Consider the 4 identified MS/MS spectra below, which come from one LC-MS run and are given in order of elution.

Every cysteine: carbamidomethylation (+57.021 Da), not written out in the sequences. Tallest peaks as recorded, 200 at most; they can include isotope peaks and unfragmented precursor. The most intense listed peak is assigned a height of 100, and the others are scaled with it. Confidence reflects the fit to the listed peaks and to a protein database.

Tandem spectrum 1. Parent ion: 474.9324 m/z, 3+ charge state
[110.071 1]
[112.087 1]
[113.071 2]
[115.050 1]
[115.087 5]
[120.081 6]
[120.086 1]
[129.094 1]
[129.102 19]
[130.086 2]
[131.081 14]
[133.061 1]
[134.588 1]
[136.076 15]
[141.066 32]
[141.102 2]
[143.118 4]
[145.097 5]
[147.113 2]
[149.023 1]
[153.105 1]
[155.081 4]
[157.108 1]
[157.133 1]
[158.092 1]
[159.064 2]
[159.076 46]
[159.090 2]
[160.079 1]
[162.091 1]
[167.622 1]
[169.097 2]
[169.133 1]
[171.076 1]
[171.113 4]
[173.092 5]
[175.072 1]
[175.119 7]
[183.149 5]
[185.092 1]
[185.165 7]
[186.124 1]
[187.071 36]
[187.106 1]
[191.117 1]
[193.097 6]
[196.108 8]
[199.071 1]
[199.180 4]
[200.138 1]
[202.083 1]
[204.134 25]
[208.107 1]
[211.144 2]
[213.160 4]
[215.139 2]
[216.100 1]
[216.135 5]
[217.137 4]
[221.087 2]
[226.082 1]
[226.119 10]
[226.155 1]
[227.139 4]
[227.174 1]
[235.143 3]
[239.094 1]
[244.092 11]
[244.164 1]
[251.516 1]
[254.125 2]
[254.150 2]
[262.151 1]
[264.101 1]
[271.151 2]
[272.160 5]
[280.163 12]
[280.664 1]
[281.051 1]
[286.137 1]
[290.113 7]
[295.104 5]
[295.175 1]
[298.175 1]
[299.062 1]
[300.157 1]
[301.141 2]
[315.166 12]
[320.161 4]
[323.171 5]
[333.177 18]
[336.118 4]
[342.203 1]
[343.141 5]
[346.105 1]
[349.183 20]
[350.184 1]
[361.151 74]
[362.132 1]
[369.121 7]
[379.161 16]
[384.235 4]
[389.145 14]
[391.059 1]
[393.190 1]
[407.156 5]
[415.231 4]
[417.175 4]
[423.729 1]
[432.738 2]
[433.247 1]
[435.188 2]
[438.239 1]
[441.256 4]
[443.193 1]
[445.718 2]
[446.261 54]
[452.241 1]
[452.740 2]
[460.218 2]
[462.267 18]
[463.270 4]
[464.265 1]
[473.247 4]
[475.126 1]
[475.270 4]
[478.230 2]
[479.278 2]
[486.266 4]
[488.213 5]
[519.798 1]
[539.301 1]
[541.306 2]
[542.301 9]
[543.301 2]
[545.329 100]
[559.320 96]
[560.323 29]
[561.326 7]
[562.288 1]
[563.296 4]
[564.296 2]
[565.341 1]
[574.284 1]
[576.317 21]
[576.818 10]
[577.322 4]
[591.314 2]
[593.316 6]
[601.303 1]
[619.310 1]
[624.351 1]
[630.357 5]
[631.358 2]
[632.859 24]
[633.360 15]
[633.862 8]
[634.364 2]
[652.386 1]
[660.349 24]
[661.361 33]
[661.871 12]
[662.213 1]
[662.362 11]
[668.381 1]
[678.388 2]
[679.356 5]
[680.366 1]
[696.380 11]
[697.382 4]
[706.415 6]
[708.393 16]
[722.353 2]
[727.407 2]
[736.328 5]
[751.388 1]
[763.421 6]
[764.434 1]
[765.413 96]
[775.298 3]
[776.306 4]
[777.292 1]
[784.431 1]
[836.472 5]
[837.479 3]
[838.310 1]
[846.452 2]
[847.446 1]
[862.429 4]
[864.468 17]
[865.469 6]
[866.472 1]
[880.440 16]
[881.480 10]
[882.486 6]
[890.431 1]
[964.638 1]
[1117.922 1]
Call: TGLNRPGPAPLSSR, probability 99%
Fragment annotation: 559.320 y(5); 159.076 b(2); 141.066 b(2)-H2O; 560.323 y(5) iso1; 632.859 y(12)++; 576.317 y(11)++; 349.183 y(3); 462.267 y(4); 864.468 b(9); 633.360 y(12)++ iso1; 131.081 a(2); 280.163 y(5)++; 696.380 b(7); 226.119 internal-GPA; 881.480 y(9); 576.818 y(11)++ iso1; 542.301 b(5); 633.862 y(12)++ iso2; 175.119 y(1); 561.326 y(5) iso2; 882.486 y(9) iso1; 865.469 b(9) iso1; 272.160 b(3); 630.357 y(6); 679.356 b(7)-NH3; 323.171 internal-PGPA; 836.472 a(9); 441.256 internal-GLNR; 384.235 internal-LNR; 577.322 y(11)++ iso2; 697.382 b(7) iso1; 463.270 y(4) iso1; 837.479 a(9) iso1; 254.150 b(3)-H2O; 727.407 y(7); 432.738 b(9)++; 543.301 b(5) iso1; 631.358 y(6) iso1; 541.306 y(5)-H2O; 634.364 y(12)++ iso3; 846.452 b(9)-H2O; 350.184 y(3) iso1; 866.472 b(9) iso2; 847.446 b(9)-NH3; 680.366 b(7)-NH3 iso1; 624.351 y(12)-NH3++; 298.175 internal-PLS; 668.381 a(7); 784.431 y(8); 262.151 y(2); 423.729 b(9)-H2O++; 158.092 y(1)-NH3; 280.664 y(5)++ iso1; 244.164 a(3); 157.108 y(1)-H2O; 112.087 imm(R-NH3); 160.079 b(2) iso1

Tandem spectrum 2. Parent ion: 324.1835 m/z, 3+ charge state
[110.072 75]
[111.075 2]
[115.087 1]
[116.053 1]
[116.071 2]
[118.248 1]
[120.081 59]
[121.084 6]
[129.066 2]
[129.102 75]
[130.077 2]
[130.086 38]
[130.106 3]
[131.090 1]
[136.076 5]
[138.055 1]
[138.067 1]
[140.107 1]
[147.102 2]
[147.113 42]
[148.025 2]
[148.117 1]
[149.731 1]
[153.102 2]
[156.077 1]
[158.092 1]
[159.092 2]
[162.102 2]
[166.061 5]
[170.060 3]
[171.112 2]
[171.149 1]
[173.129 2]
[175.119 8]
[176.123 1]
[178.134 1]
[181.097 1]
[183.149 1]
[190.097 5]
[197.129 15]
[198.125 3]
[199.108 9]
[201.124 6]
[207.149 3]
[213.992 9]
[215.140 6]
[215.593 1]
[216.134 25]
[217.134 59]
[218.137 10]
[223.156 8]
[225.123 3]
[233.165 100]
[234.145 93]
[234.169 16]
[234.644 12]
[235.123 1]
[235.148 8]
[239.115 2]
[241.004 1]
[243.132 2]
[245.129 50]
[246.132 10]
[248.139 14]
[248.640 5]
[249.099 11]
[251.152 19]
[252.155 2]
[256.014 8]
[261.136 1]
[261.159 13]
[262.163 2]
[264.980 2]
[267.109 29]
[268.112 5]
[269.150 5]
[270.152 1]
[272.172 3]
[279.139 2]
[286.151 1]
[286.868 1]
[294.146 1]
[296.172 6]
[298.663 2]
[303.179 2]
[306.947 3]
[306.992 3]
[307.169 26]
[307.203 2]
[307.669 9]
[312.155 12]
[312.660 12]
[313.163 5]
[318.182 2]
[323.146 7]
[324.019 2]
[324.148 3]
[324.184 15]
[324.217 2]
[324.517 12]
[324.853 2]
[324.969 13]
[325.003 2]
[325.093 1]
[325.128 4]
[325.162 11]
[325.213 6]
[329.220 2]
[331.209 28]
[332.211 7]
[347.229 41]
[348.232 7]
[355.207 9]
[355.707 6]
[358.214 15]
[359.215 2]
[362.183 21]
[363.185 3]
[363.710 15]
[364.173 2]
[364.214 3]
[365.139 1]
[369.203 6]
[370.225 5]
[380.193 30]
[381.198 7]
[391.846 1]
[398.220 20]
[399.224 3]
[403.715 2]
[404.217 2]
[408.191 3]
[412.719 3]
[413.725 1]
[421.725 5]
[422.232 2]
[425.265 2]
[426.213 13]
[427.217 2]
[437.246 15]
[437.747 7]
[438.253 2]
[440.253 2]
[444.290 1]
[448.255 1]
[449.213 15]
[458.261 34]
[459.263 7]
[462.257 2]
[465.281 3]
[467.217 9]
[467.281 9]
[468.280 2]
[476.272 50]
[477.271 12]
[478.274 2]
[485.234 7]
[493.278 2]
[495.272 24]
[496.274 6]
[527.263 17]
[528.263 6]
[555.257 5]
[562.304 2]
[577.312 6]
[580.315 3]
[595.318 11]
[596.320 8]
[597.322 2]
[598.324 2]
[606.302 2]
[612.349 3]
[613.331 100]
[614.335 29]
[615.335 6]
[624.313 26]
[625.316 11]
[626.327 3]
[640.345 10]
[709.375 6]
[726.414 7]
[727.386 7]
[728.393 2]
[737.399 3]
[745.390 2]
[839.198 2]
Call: PFIHEISK, probability 99%
Fragment annotation: 613.331 y(5); 233.165 internal-FI-CO; 234.145 y(2); 129.102 y(1)-H2O; 110.072 imm(H); 120.081 imm(F); 217.134 a(2); 245.129 b(2); 476.272 y(4); 147.113 y(1); 347.229 y(3); 130.086 y(1)-NH3; 458.261 y(4)-H2O; 380.193 internal-IHE; 614.335 y(5) iso1; 267.109 internal-HE; 307.169 y(5)++; 624.313 b(5); 216.134 y(2)-H2O; 495.272 b(4); 362.183 internal-IHE-H2O; 398.220 internal-FIH; 251.152 internal-IH; 527.263 internal-FIHE; 234.169 internal-FI-CO iso1; 437.246 y(7)++; 363.710 y(6)++; 324.184 parent+++; 358.214 b(3); 248.139 b(4)++; 261.159 internal-FI; 312.660 b(5)++; 324.517 parent+++ iso1; 477.271 y(4) iso1; 595.318 y(5)-H2O; 625.316 b(5) iso1; 249.099 internal-HE-H2O; 246.132 b(2) iso1; 218.137 a(2) iso1; 307.669 y(5)++ iso1; 223.156 internal-IH-CO; 596.320 a(5); 726.414 y(6); 437.747 y(7)++ iso1; 381.198 internal-IHE iso1; 459.263 y(4)-H2O iso1; 348.232 y(3) iso1; 201.124 internal-IS; 496.274 b(4) iso1; 528.263 internal-FIHE iso1; 121.084 imm(F) iso1; 369.203 b(6)++; 615.335 y(5) iso2; 215.140 internal-EI-CO; 313.163 b(5)++ iso1; 248.640 b(4)++ iso1; 268.112 internal-HE iso1; 130.106 y(1)-H2O iso1; 363.185 internal-IHE-H2O iso1; 225.123 internal-EI-H2O; 364.214 y(6)++ iso1; 412.719 b(7)++; 399.224 internal-FIH iso1; 737.399 b(6); 329.220 y(3)-H2O; 262.163 internal-FI iso1; 318.182 parent-H2O+++; 478.274 y(4) iso2; 597.322 a(5) iso1; 111.075 imm(H) iso1; 324.853 parent+++ iso2; 493.278 internal-IHEI; 173.129 internal-IS-CO; 403.715 b(7)-H2O++; 606.302 b(5)-H2O; 239.115 internal-HE-CO; 243.132 internal-EI; 404.217 b(7)-H2O++ iso1; 359.215 b(3) iso1; 252.155 internal-IH iso1; 148.117 y(1) iso1; 131.090 y(1)-NH3 iso1

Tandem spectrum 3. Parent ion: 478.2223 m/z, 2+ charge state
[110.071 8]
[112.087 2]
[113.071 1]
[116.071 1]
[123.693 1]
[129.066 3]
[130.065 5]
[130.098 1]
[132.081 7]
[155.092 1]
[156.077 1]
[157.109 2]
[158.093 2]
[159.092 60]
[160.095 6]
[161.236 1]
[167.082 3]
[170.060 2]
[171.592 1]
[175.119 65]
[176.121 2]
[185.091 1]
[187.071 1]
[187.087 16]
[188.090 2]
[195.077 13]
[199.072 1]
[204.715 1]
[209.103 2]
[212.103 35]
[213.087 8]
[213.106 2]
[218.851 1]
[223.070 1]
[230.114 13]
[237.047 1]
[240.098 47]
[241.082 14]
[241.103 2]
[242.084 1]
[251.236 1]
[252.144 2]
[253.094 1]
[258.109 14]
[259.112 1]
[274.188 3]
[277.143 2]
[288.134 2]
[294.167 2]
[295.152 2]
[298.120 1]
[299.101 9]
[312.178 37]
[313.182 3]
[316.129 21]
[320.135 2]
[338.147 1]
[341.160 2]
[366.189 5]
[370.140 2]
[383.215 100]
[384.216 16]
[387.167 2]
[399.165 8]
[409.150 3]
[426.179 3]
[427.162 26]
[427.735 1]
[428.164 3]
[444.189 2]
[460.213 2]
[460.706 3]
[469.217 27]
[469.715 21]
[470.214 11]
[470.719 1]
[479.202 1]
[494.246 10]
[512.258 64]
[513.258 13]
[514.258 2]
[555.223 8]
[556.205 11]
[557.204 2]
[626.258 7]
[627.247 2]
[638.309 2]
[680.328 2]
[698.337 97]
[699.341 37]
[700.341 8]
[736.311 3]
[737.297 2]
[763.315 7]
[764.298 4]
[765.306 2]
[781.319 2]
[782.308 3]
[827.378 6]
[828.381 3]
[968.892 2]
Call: QEWEAHR, probability 99%
Fragment annotation: 383.215 y(3); 698.337 y(5); 175.119 y(1); 512.258 y(4); 159.092 imm(W); 240.098 b(2)-H2O; 312.178 y(2); 699.341 y(5) iso1; 469.217 parent-H2O++; 427.162 b(3)-NH3; 316.129 internal-EW; 469.715 parent-H2O++ iso1; 384.216 y(3) iso1; 241.082 b(2)-NH3; 258.109 b(2); 230.114 a(2); 513.258 y(4) iso1; 556.205 b(4)-NH3; 470.214 parent-H2O++ iso2; 494.246 y(4)-H2O; 555.223 b(4)-H2O; 110.071 imm(H); 700.341 y(5) iso2; 763.315 b(6)-H2O; 626.258 b(5)-H2O; 827.378 y(6); 160.095 imm(W) iso1; 366.189 y(3)-NH3; 764.298 b(6)-NH3; 426.179 b(3)-H2O; 313.182 y(2) iso1; 428.164 b(3)-NH3 iso1; 828.381 y(6) iso1; 158.093 y(1)-NH3; 241.103 b(2)-H2O iso1; 444.189 b(3); 387.167 internal-WEA; 557.204 b(4)-NH3 iso1; 680.328 y(5)-H2O; 765.306 b(6)-NH3 iso1; 320.135 internal-EAH-H2O; 209.103 internal-AH; 294.167 y(2)-H2O; 157.109 y(1)-H2O; 781.319 b(6); 288.134 internal-EW-CO; 627.247 b(5)-NH3; 341.160 y(5)-NH3++; 112.087 imm(R-NH3); 514.258 y(4) iso2; 295.152 y(2)-NH3; 176.121 y(1) iso1; 259.112 b(2) iso1; 298.120 internal-EW-H2O; 338.147 internal-EAH; 470.719 parent-H2O++ iso3; 242.084 b(2)-NH3 iso1

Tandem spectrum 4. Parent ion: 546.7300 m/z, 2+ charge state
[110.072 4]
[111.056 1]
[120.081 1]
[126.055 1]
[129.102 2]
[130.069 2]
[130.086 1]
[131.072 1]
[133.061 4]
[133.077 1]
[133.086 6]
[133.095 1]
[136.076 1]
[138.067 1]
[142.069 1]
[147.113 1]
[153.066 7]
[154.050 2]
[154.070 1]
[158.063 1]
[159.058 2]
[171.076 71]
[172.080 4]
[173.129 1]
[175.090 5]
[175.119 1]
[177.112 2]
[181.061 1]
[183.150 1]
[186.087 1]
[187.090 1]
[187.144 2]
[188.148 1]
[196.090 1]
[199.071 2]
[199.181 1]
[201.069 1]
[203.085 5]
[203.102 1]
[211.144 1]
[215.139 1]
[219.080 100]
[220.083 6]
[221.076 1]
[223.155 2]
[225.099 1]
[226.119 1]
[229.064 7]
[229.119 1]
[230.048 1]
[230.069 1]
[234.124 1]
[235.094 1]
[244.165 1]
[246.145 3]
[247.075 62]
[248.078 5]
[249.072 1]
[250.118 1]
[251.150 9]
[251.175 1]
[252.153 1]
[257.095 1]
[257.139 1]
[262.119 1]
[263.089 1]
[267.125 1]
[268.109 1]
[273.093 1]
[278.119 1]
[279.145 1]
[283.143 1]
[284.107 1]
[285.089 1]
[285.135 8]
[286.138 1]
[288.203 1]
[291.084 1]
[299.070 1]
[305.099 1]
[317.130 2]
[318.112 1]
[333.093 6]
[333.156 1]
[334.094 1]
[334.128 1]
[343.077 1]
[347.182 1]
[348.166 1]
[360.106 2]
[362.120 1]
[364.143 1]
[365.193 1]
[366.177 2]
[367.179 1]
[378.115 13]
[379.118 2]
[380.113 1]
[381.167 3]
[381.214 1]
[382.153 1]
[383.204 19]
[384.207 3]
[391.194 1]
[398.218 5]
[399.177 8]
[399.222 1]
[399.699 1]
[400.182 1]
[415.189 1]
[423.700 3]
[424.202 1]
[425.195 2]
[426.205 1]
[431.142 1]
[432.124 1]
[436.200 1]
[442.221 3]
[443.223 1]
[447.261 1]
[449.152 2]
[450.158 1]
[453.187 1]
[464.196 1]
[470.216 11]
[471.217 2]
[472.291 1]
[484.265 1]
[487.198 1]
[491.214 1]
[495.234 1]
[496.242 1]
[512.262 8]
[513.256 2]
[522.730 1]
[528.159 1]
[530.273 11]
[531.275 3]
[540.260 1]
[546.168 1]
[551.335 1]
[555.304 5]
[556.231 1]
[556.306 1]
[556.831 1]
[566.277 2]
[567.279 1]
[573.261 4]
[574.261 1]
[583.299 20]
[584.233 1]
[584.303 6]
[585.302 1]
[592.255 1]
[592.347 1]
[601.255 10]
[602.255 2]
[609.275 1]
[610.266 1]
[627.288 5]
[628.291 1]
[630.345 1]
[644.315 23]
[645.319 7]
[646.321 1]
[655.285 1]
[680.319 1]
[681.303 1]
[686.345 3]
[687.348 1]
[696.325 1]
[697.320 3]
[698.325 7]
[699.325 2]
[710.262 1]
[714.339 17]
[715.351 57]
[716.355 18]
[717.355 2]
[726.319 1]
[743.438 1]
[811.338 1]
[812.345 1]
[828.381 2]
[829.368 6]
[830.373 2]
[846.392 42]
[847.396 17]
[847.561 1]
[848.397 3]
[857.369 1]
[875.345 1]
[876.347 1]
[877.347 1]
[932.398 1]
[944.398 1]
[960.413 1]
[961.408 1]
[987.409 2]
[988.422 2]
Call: DMMANFHLN, probability 90%
Fragment annotation: 219.080 a(2); 247.075 b(2); 715.351 y(6); 846.392 y(7); 644.315 y(5); 383.204 y(3); 716.355 y(6) iso1; 847.396 y(7) iso1; 378.115 b(3); 470.216 internal-ANFH; 530.273 y(4); 251.150 internal-HL; 512.262 y(4)-H2O; 285.135 internal-FH; 399.177 internal-NFH; 698.325 y(6)-NH3; 229.064 b(2)-H2O; 645.319 y(5) iso1; 220.083 a(2) iso1; 829.368 y(7)-NH3; 175.090 internal-MA-CO; 398.218 internal-FHL; 248.078 b(2) iso1; 203.085 internal-MA; 627.288 y(5)-NH3; 133.061 y(1); 110.072 imm(H); 246.145 y(2); 423.700 y(7)++; 531.275 y(4) iso1; 848.397 y(7) iso2; 384.207 y(3) iso1; 830.373 y(7)-NH3 iso1; 699.325 y(6)-NH3 iso1; 449.152 b(4); 471.217 internal-ANFH iso1; 360.106 b(3)-H2O; 223.155 internal-HL-CO; 317.130 internal-MAN; 717.355 y(6) iso2; 366.177 y(3)-NH3; 379.118 b(3) iso1; 120.081 imm(F); 424.202 y(7)++ iso1; 628.291 y(5)-NH3 iso1; 229.119 y(2)-NH3; 235.094 internal-MM-CO; 257.139 internal-FH-CO; 286.138 internal-FH iso1; 263.089 internal-MM; 400.182 internal-NFH iso1; 365.193 y(3)-H2O; 464.196 internal-MANF; 399.222 internal-FHL iso1; 710.262 b(6); 252.153 internal-HL iso1; 415.189 y(7)-NH3++; 960.413 b(8); 262.119 internal-NF; 230.069 b(2)-H2O iso1; 431.142 b(4)-H2O; 333.156 internal-ANF; 234.124 internal-NF-CO; 646.321 y(5) iso2; 450.158 b(4) iso1; 186.087 internal-AN; 961.408 b(8) iso1; 367.179 y(3)-NH3 iso1

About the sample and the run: Sample species: Homo sapiens. MS2 fragmentation method: HCD.